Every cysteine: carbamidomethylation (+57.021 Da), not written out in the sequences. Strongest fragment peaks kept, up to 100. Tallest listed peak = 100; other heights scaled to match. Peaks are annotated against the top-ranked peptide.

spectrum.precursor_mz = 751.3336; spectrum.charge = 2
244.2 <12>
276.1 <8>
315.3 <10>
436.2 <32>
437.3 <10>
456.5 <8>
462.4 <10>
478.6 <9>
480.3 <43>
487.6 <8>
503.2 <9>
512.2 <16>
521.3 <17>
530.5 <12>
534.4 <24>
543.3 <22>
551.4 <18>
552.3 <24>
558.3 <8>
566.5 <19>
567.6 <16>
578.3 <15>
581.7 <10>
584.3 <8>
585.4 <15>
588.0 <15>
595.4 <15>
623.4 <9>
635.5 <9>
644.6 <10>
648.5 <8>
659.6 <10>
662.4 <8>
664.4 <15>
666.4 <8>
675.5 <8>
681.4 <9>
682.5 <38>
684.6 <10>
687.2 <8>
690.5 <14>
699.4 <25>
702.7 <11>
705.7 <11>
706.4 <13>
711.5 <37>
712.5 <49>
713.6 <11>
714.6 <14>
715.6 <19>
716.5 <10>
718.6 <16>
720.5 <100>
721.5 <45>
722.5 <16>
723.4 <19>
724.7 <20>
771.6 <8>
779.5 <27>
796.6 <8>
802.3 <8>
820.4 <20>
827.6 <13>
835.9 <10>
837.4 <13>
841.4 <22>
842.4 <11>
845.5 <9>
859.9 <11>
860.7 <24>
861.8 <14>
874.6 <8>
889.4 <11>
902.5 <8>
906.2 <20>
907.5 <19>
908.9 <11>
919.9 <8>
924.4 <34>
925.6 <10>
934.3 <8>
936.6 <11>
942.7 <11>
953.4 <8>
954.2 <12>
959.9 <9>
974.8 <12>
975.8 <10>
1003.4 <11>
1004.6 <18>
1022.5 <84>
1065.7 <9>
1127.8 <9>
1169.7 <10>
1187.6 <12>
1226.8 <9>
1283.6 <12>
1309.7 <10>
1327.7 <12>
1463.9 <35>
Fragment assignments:
480.3 y4
595.4 y5 +D
723.4 y6 +Q
837.4 y7 +N
936.6 y8 +V
1065.7 y9 +E
666.4 y11²⁺ +ID[Cation:Ca]
437.3 b4
779.5 b7 +EVN
907.5 b8 +Q
1022.5 b9 +D
1327.7 b12 +FTG
315.3 y3-H2O
578.3 y5-NH3
706.4 y6-NH3
820.4 y7-NH3
889.4 b8-H2O
1309.7 b12-H2O
Candidate peptides:
  GLIDEVNQDFTGR with a calcium ion in place of two protons (+37.947 Da) (unlocalised): very likely
Measured neutral mass: 1500.653 Da

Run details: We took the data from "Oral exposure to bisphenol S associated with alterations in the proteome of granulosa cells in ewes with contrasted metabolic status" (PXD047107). The sample was prepared from Ovis aries. Conditions of this sample: strain: Ile-de-France; material: granulosa cells from preovulatory follicles; fraction: gel band 2. Proteins were digested with trypsin. The mass spectrometer used for acquisition was LTQ Orbitrap Velos. MS2 resolution: low (0.5 m/z tolerance).